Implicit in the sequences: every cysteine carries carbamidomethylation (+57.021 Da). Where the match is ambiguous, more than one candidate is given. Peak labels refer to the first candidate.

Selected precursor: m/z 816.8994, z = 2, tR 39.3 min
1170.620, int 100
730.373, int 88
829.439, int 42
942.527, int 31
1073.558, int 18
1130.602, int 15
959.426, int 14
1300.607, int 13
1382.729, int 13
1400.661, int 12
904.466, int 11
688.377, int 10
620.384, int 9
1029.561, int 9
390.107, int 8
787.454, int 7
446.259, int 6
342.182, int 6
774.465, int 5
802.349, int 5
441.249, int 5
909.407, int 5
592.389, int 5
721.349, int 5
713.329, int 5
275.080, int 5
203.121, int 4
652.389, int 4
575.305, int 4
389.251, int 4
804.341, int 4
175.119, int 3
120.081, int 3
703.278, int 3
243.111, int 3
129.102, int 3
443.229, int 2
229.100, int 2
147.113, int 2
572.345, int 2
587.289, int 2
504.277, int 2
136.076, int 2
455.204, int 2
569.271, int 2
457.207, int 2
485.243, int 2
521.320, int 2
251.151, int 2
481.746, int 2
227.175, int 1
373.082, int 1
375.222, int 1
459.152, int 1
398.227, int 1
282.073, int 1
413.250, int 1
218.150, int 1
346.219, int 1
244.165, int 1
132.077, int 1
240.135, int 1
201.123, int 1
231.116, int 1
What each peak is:
y1	147.11
y3	375.22
y4	446.26
y5	575.31
y6	688.38
y7	787.45
y9	1029.56
y10	1130.60
b2	275.08
b3	390.11
y1-H2O	129.10
b3-NH3	373.08
Candidates:
1) NCDLTNQVLEAVEK, good
Modifications: only the fixed ones | Elemental formula: C67H113N19O26S | Monoisotopic mass: 1631.7825 Da | Error: +1.1 ppm | Matched intensity: 13% | Protein match: Cilia- and flagella-associated protein 36 (PPAR00522_LOCUS5655, A0A7S0YAG3) | Measured neutral mass: 1631.784 Da | Order taken from the database: N1-C2, N6-Q7, V12-E13
Looks chimeric with: VMDDPMLVPEDITR (2+, m/z 815.89): y1 175.12, b2 231.12, y3 389.25, y4 504.28, y6 730.37, b7 802.35, y7 829.44, y8 942.53, y9 1073.56, y10 1170.62, y12 1400.66

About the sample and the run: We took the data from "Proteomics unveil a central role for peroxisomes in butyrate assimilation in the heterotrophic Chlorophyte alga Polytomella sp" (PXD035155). The specimen is from Polytomella sp. SAG 198.80. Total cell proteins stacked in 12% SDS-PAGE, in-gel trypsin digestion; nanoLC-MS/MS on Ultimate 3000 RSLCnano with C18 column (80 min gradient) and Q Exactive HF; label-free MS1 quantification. Conditions of this sample: strain: SAG 198.80; material: cells; medium: HBP medium with butyrate (1 gC/L); time: exponential growth phase. The digestion used trypsin. Spectrometer: Q Exactive HF.